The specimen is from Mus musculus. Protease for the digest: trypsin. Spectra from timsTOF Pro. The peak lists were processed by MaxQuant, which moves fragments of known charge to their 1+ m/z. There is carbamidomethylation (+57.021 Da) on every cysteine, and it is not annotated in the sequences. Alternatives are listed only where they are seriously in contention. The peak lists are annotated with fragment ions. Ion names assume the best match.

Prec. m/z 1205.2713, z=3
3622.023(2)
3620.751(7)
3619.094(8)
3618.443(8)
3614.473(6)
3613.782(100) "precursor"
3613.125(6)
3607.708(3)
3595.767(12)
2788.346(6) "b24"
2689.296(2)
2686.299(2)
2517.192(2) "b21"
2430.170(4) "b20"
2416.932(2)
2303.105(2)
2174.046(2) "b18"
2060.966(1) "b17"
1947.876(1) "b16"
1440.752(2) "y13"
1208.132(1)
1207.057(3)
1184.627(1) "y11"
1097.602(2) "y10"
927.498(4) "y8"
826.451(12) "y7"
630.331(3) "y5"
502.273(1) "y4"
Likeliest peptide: QADCHINNLYNTVFWALIQQSGLTPVQAQQR (90%)
Mods: only the fixed ones; Calculated mass: 3612.7896 Da; Error: +0.7 ppm; Taxon: Mus musculus